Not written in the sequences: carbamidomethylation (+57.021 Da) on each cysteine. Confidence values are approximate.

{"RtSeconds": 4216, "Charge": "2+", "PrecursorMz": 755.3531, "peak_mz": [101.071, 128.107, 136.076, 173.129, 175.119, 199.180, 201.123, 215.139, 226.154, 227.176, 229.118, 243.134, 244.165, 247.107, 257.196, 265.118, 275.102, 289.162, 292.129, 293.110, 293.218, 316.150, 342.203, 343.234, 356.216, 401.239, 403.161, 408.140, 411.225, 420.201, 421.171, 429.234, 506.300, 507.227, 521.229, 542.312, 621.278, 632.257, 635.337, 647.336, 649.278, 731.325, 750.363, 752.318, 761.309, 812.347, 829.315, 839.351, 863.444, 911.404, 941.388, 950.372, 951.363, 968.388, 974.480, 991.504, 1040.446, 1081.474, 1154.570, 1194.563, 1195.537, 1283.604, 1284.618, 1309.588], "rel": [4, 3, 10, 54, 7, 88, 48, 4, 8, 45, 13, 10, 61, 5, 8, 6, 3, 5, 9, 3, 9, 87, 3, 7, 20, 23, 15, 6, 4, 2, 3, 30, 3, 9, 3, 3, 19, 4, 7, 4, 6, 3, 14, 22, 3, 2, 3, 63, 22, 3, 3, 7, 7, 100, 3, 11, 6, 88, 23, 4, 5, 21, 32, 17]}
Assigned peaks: 175.119 = y1 +R | 289.162 = y2 +N | 420.201 = y3 +M | 507.227 = y4 +S | 621.278 = y5 +N | 752.318 = y6 +M | 839.351 = y7 +S | 968.388 = y8 +E | 1081.474 = y9 +I | 1194.563 = y10 +I | 1309.588 = y11 +D | 201.123 = b2 +SI | 316.150 = b3 +D | 429.234 = b4 +I | 542.312 = b5 +I | 950.372 = y8-18 | 951.363 = y8-17 | 411.225 = b4-18 | 173.129 = a2 | 401.239 = a4 | 215.139 = IE-28 internal | 229.118 = ID internal | 243.134 = IE internal | 342.203 = IDI internal
Match: SIDIIESMNSMNR [99%]
Modified residues: none | Formula: C60H104N18O23S2 | Monoisotopic mass: 1508.6963 Da | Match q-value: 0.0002 | Organism: Drosophila melanogaster
Apparently also in the isolation window: IIEYQLDEYVPK (2+), giving 227.176 = b2 | 244.165 = y2 | 343.234 = y3 | 356.216 = b3 | 506.300 = y4 | 635.337 = y5 | 647.336 = b5 | 750.363 = y6 | 863.444 = y7 | 991.504 = y8 | 1154.570 = y9

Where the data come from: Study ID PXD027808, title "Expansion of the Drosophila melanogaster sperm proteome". The sample comes from Drosophila melanogaster. Conditions of this sample: strain: w1118; material: sperm from seminal vesicles; time: 7 days old; medium: cornmeal medium. The peptides result from digestion with trypsin. Analysis was carried out on Q Exactive.